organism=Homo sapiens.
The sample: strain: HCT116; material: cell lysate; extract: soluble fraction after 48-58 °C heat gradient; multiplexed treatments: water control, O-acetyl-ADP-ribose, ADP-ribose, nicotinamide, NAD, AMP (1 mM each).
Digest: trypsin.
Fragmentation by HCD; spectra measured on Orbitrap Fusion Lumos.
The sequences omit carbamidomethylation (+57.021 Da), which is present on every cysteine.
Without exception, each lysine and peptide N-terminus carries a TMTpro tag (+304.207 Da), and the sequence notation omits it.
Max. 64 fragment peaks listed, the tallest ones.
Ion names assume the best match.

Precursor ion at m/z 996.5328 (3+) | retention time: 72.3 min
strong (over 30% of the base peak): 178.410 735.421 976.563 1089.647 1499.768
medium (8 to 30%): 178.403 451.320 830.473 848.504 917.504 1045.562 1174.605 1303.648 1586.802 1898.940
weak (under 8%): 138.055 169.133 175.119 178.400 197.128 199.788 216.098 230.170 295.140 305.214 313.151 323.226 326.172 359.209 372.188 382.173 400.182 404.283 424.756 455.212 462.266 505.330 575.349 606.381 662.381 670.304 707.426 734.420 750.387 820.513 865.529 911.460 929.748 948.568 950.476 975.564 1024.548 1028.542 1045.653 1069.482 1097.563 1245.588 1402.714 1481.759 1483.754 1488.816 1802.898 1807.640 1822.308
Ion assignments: y(1) +R 175.119 | y(4) +SSL 462.266 | y(5) +L 575.349 | y(6) +S 662.381 | y(8) +PA 830.473 | y(9) +S 917.504 | y(10) +Q 1045.562 | y(11) +E 1174.605 | y(12) +E 1303.648 | y(13) +V 1402.714 | y(14) +P 1499.768 | y(14) 2+ 750.387 | y(15) +S 1586.802 | y(18) +PSQ 1898.940 | b(1) +V 404.283 | b(2) +T 505.330 | b(3) +T 606.381 | b(4) +E 735.421 | b(5) +I 848.504 | b(6) +Q 976.563 | b(7) +L 1089.647 | b(11) 1488.816 | y(10)-NH3 1028.542 | y(14)-H2O 1481.759 | a(4) 707.426 | a(5) 820.513 | a(6) 948.568 | int PV-CO 169.133 | int PV 197.128 | int SQ 216.098 | int PSQ-H2O 295.140 | int PSQ 313.151 | int PVE 326.172 | int PSQS 400.182 | int PVEE 455.212 | int PVEEQS 670.304 | intact tag 305.214
Peptide candidates:
  VTTEIQLPSQSPVEEQSPASLSSLR [confident]
Formula: C122[13C]7H216N32[15N]2O46 | Calculated monoisotopic mass: 2986.5783 Da | Precursor error: -0.6 ppm | Matched intensity: 64% | Bond coverage: 19 of 24 | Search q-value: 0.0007 | Source protein: LIM domain only protein 7 (LMO7, Q8WWI1) | Organism: Homo sapiens | Residues whose order the peaks leave open: P8-Q10, P18-A19, S22-L24